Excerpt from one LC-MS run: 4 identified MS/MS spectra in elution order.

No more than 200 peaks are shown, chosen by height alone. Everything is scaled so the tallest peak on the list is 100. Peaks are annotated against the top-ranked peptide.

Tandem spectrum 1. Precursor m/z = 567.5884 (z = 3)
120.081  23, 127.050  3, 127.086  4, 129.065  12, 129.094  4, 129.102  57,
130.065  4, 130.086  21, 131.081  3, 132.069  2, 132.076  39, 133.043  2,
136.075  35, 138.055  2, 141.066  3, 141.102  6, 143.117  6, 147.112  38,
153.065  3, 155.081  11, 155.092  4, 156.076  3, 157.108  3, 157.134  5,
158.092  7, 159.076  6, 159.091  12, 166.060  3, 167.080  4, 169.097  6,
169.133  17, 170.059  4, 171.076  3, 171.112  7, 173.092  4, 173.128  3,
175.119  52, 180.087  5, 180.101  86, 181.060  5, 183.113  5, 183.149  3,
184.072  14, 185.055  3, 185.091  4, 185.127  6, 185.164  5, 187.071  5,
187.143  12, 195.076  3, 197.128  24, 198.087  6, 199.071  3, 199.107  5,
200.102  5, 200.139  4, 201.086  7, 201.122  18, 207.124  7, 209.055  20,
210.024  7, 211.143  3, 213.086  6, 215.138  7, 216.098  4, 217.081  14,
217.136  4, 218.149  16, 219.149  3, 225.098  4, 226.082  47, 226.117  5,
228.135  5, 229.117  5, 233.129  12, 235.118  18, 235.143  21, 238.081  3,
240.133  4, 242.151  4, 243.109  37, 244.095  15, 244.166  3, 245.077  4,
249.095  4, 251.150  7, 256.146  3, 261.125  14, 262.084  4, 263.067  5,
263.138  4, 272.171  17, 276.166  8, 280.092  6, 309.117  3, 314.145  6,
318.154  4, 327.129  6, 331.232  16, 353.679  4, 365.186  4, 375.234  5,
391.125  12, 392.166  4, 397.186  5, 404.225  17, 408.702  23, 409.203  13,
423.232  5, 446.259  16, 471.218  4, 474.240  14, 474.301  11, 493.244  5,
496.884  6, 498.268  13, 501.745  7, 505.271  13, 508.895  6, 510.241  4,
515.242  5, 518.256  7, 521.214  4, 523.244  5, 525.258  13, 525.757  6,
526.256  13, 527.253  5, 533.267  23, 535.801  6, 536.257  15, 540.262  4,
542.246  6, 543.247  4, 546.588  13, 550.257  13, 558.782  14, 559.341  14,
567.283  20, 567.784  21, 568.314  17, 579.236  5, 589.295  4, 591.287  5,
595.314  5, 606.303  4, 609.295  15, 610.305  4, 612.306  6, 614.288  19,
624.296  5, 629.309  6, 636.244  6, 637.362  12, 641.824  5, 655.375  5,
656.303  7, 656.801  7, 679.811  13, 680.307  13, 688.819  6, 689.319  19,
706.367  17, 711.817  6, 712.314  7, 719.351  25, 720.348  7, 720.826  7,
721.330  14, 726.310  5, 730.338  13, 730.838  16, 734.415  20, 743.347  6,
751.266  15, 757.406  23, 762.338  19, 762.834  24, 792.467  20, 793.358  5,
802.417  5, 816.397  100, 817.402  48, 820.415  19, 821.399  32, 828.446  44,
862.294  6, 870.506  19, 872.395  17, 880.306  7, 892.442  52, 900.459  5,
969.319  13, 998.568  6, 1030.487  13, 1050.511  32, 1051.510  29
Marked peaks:
| m/z | ion |
|---|---|
| 157.108 | y1-H2O |
| 158.092 | y1-NH3 |
| 159.091 | immonium W |
| 175.119 | y1 |
| 197.128 | b2-CH4SO |
| 233.129 | a2 |
| 261.125 | b2 |
| 276.166 | y2 |
| 404.225 | y3 |
| 408.702 | y6 2+ |
| 409.203 | y6 2+ iso1 |
| 533.267 | y4 |
| 624.296 | y10-CH4SO 2+ |
| 656.303 | y10 2+ |
| 656.801 | y10 2+ iso1 |
| 688.819 | y11-CH4SO 2+ |
| 711.817 | y11-H2O 2+ |
| 712.314 | y11-NH3 2+ |
| 719.351 | y5 |
| 720.348 | y5 iso1 |
| 720.826 | y11 2+ |
| 816.397 | y6 |
| 817.402 | y6 iso1 |
| 1050.511 | y8 |
| 1051.510 | y8 iso1 |
Match: LM(ox)ENM(ox)PHPWEQTR (very high)
Likely also present: NQADM(ox)IDLAK (2+, m/z 567.77): y1 147.112, y2 218.149, b2 243.109, b3 314.145, y3 331.232, y4 446.259, y5 559.341, y8 892.442

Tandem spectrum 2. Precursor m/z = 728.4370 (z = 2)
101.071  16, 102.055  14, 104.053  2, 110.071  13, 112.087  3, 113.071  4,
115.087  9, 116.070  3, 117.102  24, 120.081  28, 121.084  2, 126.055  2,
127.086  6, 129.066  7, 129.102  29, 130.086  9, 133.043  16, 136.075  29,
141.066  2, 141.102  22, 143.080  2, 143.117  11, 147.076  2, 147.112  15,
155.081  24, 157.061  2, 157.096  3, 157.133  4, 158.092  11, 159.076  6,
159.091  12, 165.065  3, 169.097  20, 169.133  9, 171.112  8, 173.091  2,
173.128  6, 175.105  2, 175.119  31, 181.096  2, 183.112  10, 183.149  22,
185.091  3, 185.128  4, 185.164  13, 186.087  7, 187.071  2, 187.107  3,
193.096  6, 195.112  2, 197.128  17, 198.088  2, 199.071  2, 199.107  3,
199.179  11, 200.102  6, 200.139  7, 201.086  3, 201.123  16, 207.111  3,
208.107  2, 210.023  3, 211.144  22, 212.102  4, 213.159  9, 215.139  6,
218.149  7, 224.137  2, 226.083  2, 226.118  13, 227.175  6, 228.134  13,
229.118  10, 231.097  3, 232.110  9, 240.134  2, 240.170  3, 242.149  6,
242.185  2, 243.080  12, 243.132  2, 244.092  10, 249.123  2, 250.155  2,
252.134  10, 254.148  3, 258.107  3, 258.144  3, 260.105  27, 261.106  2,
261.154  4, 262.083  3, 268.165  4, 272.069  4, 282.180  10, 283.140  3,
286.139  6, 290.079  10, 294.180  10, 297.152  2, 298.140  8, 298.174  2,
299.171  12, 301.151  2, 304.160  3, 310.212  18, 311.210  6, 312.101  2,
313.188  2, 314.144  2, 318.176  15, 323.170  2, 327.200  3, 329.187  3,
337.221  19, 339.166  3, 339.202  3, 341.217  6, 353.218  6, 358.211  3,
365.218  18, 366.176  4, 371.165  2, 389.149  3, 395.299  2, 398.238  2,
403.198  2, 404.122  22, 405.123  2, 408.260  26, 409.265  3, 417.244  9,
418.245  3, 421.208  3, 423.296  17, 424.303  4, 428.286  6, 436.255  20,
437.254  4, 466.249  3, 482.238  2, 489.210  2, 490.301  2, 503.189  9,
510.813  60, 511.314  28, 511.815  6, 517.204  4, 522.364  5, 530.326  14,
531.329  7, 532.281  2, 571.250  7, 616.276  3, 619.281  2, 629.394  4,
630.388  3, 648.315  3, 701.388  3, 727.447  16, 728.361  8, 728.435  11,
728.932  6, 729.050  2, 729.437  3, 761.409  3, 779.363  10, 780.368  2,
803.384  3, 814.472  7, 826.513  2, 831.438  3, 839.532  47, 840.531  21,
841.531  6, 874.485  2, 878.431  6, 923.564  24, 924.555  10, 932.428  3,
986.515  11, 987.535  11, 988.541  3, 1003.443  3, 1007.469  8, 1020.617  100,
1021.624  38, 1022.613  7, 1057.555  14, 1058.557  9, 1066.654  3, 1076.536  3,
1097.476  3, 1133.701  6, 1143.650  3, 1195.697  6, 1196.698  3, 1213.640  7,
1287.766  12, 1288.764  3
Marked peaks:
| m/z | ion |
|---|---|
| 112.087 | immonium R-NH3 |
| 141.102 | a2 |
| 158.092 | y1-NH3 |
| 169.097 | b2 |
| 175.119 | y1 |
| 208.107 | b3-H2O |
| 226.118 | b3 |
| 240.134 | int. GVT-H2O |
| 252.134 | int. PGP |
| 254.148 | int. PVG |
| 258.144 | int. GVT |
| 268.165 | int. GPL |
| 294.180 | int. PPV |
| 323.170 | b4 |
| 353.218 | int. VPVG |
| 358.211 | y3-NH3 |
| 365.218 | int. PGPL |
| 408.260 | a5 |
| 409.265 | a5 iso1 |
| 436.255 | b5 |
| 490.301 | int. PPVPV |
| 510.813 | y10 2+ |
| 511.314 | y10 2+ iso1 |
| 511.815 | y10 2+ iso2 |
| 630.388 | y6 |
| 728.435 | precursor 2+ |
| 728.932 | precursor 2+ iso1 |
| 729.437 | precursor 2+ iso2 |
| 826.513 | y8 |
| 923.564 | y9 |
| 1020.617 | y10 |
| 1021.624 | y10 iso1 |
| 1133.701 | y11 |
| 1287.766 | y13 |
| 1288.764 | y13 iso1 |
Match: APGPLPPVPVGVTVR (high)

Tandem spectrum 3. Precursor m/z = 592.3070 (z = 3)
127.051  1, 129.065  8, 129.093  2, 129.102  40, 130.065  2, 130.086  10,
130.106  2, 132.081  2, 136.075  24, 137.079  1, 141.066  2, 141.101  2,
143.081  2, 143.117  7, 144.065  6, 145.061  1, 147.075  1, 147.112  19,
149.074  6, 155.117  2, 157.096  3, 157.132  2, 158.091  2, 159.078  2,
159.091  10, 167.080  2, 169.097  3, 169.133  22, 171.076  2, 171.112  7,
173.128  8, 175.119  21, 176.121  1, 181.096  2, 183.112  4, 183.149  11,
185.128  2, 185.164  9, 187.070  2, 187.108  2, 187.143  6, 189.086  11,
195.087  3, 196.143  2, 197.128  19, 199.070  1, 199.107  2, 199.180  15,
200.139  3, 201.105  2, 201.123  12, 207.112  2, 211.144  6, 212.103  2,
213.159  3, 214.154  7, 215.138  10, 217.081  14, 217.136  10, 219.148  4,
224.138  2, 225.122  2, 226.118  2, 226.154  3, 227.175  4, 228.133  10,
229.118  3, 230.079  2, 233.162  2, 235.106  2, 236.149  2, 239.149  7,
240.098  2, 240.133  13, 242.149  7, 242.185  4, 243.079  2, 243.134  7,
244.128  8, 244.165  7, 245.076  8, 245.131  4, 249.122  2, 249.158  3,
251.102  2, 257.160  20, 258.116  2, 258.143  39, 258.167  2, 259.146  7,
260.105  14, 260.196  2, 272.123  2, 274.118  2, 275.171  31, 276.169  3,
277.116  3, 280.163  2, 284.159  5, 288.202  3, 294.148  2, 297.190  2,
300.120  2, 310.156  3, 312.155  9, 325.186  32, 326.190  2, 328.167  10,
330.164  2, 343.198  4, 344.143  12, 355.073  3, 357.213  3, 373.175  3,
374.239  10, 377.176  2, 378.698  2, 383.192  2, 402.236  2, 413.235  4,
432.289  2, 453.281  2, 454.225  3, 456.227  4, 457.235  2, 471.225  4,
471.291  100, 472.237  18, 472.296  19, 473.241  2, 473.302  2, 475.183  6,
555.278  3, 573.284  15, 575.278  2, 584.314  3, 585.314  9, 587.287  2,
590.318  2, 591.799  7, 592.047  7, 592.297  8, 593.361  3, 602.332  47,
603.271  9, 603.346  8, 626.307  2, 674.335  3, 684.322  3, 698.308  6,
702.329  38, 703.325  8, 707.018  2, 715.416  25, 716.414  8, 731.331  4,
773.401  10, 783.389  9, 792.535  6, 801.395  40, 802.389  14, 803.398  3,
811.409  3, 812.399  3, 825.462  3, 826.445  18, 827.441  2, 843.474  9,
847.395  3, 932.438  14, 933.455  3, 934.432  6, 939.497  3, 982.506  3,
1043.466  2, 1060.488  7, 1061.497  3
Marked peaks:
| m/z | ion |
|---|---|
| 129.102 | y1-H2O |
| 130.086 | y1-NH3 |
| 130.106 | y1-H2O iso1 |
| 147.112 | y1 |
| 169.133 | int. PV-CO |
| 187.143 | int. TI-CO |
| 189.086 | a2 |
| 197.128 | int. PV |
| 199.070 | b2-H2O |
| 200.139 | int. VQ-CO |
| 201.123 | int. EV-CO |
| 214.154 | int. QI-CO |
| 215.138 | int. TI |
| 217.081 | b2 |
| 217.136 | int. IM-CO |
| 228.133 | int. VQ |
| 229.118 | int. EV |
| 236.149 | y4 2+ |
| 242.149 | int. QI |
| 242.185 | int. IK |
| 244.128 | int. KD |
| 245.076 | int. DE |
| 245.131 | int. IM |
| 257.160 | y2-H2O |
| 258.143 | y2-NH3 |
| 259.146 | y2-NH3 iso1 |
| 260.105 | int. MQ |
| 275.171 | y2 |
| 312.155 | b3-H2O |
| 325.186 | int. PVQ |
| 326.190 | int. PVQ iso1 |
| 328.167 | int. MPV |
| 330.164 | b3 |
| 344.143 | int. DEV |
| 357.213 | y3-NH3 |
| 374.239 | y3 |
| 453.281 | y4-H2O |
| 456.227 | int. MPVQ |
| 471.291 | y4 |
| 472.237 | int. KDEV |
| 472.296 | y4 iso1 |
| 473.241 | int. KDEV iso1 |
| 473.302 | y4 iso2 |
| 475.183 | int. DEVM |
| 555.278 | b5-H2O |
| 573.284 | b5 |
| 602.332 | y5 |
| 674.335 | a6 |
| 684.322 | b6-H2O |
| 702.329 | b6 |
| 715.416 | y6 |
| 716.414 | y6 iso1 |
| 773.401 | a7 |
| 783.389 | b7-H2O |
| 801.395 | b7 |
| 826.445 | y7-NH3 |
| 827.441 | y7-NH3 iso1 |
| 843.474 | y7 |
| 932.438 | b8 |
| 1043.466 | b9-NH3 |
| 1060.488 | b9 |
| 1061.497 | b9 iso1 |
Match: DTIKDEVMQIMPVQK (very high)

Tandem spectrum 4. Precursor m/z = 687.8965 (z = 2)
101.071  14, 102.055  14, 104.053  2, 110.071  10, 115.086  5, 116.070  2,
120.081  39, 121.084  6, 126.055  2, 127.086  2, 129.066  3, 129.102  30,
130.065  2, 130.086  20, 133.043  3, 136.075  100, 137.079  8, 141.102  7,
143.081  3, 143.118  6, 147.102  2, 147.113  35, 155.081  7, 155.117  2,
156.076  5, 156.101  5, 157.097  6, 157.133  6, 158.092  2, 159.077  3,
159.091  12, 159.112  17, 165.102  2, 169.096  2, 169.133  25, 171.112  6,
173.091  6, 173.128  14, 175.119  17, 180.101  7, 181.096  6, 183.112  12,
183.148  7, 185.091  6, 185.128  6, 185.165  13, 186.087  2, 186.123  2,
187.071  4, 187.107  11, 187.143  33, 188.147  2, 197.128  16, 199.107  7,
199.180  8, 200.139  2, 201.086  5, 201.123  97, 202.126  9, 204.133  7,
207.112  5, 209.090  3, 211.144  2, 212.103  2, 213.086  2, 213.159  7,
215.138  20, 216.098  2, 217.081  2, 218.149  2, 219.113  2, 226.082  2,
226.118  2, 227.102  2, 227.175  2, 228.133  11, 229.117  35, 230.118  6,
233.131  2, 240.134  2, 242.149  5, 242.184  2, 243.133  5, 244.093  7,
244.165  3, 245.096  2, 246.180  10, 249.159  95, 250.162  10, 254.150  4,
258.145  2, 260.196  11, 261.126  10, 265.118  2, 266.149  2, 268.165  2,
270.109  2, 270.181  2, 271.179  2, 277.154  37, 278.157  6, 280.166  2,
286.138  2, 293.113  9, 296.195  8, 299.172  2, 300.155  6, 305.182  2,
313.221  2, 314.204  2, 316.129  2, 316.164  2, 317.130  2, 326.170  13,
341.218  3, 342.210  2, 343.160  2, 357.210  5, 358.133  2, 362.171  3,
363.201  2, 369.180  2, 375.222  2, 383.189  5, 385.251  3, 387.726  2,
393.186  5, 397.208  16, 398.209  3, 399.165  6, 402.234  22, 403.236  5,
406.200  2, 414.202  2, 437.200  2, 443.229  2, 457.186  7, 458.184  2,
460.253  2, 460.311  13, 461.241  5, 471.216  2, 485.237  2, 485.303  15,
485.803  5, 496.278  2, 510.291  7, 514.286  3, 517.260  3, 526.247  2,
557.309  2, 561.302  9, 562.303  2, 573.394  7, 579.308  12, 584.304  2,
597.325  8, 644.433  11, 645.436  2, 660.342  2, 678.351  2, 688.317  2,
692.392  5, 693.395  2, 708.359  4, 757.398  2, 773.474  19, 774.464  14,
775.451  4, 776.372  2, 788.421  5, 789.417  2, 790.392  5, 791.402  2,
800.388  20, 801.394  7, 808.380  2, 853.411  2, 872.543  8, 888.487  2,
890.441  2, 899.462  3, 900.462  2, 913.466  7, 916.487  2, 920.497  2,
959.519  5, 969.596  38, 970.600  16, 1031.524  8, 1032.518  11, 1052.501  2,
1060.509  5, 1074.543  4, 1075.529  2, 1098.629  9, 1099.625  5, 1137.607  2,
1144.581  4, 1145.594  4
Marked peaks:
| m/z | ion |
|---|---|
| 102.055 | immonium E |
| 129.102 | y1-H2O |
| 130.086 | y1-NH3 |
| 136.075 | immonium Y |
| 137.079 | immonium Y iso1 |
| 147.113 | y1 |
| 242.184 | y2-H2O |
| 249.159 | a2 |
| 250.162 | a2 iso1 |
| 260.196 | y2 |
| 277.154 | b2 |
| 278.157 | b2 iso1 |
| 300.155 | int. VEA |
| 314.204 | y6-NH3 2+ |
| 326.170 | int. EPV |
| 397.208 | int. PVEA |
| 398.209 | int. PVEA iso1 |
| 406.200 | b3 |
| 460.311 | y4 |
| 485.237 | b4-H2O |
| 485.303 | y9 2+ |
| 485.803 | y9 2+ iso1 |
| 510.291 | int. PVEAI |
| 573.394 | y5 |
| 584.304 | b5-H2O |
| 597.325 | int. PVEAIS |
| 644.433 | y6 |
| 645.436 | y6 iso1 |
| 773.474 | y7 |
| 872.543 | y8 |
| 969.596 | y9 |
| 970.600 | y9 iso1 |
| 1098.629 | y10 |
| 1099.625 | y10 iso1 |
Match: LYEPVEAISIIK (very high)

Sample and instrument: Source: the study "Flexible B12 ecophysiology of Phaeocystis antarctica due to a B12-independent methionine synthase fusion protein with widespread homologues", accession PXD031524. Origin (species): Phaeocystis antarctica. The study examines how the Antarctic haptophyte Phaeocystis antarctica responds to a matrix of iron and vitamin B12 conditions, testing whether it requires B12. Cultures were analysed by label-free shotgun proteomics with proteogenomics, which detected a B12-independent methionine synthase fusion protein (MetE-fusion). Protease used: trypsin. Which instrument? Q Exactive.